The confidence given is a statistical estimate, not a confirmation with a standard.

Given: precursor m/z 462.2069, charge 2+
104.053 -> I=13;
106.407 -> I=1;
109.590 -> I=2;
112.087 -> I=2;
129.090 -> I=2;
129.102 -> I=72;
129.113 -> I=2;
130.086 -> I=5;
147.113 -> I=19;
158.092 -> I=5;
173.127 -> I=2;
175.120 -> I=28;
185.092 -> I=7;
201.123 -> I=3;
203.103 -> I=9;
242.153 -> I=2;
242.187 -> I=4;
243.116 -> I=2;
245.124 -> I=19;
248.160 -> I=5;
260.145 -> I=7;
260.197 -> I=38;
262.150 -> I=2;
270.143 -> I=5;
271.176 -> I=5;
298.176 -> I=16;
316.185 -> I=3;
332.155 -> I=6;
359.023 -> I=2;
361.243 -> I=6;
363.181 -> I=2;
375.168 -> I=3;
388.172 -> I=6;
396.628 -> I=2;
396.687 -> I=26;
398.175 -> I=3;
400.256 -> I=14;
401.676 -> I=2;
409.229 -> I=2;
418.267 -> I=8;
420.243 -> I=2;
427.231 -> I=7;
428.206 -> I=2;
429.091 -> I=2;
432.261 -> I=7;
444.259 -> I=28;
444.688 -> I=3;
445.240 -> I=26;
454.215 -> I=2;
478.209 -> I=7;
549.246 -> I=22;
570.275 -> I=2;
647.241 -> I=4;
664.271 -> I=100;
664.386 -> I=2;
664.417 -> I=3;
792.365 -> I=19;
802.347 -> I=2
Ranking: {"MKDAC(+71.04)ER": "likely"}
Fragment annotation: 664.27 (y5) | 175.12 (y1) | 396.69 (y6++) | 549.25 (y4) | 792.37 (y6) | 104.05 (imm M) | 478.21 (y3) | 260.15 (b2) | 388.17 (y6-NH3++) | 158.09 (y1-NH3) | 647.24 (y5-NH3) | 375.17 (b3) | 112.09 (imm R-NH3) | 129.11 (imm R) | 243.12 (b2-NH3)

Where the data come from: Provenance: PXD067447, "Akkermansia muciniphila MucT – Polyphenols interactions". Organism of origin: Akkermansia muciniphila ATCC BAA-835. Sample details: strain: MucT (ATCC BAA-835); material: cells; medium: basal medium; treatment: vehicle control; time: 21 h. Digestion was done with trypsin. Fragment spectra were generated by HCD and measured on Orbitrap Exploris 480.